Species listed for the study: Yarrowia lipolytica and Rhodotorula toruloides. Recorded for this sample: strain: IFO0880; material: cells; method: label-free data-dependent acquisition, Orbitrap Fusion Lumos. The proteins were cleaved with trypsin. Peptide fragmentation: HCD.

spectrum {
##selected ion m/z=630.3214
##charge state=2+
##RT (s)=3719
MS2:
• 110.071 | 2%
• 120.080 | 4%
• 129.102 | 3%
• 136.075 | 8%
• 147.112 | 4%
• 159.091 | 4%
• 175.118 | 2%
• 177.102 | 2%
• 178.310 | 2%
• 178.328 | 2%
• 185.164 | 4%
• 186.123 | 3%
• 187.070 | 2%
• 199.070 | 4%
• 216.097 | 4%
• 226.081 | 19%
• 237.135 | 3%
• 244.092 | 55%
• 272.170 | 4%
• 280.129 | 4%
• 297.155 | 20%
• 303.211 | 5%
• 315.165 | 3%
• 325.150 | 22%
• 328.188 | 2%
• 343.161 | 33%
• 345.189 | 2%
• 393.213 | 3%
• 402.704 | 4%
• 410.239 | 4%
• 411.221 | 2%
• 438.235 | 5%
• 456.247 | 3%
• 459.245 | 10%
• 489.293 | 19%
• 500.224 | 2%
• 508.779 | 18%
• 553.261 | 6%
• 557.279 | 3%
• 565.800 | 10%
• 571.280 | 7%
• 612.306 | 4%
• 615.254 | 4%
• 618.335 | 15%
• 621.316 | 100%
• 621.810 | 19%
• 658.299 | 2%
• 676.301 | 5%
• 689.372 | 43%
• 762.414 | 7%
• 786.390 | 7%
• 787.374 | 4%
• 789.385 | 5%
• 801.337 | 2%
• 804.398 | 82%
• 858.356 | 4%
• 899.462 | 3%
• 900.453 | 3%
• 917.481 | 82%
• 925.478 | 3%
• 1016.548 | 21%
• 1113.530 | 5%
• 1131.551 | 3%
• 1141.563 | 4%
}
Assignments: 147.112 [y1], 303.211 [y2], 489.293 [y3], 618.335 [y4], 689.372 [y5], 345.189 [y5^2+], 804.398 [y6], 402.704 [y6^2+], 917.481 [y7], 459.245 [y7^2+], 1016.548 [y8], 508.779 [y8^2+], 565.800 [y9^2+], 244.092 [b2], 343.161 [b3], 456.247 [b4], 1113.530 [b9], 129.102 [y1-H2O], 786.390 [y6-H2O], 787.374 [y6-NH3], 900.453 [y7-NH3], 226.081 [b2-H2O], 325.150 [b3-H2O], 438.235 [b4-H2O], 553.261 [b5-H2O], 216.097 [a2], 315.165 [a3], 621.316 [precursor-H2O^2+], 621.810 [precursor-NH3^2+], 187.070 [internal-DA], 328.188 [internal-VLD], 159.091 [immonium W]
Candidate: ENVLDAEWRK, 0.99
PTMs: none; Bond coverage: 9 of 9; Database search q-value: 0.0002; Measured neutral mass: 1258.628 Da; Termini: one end was not made by the enzyme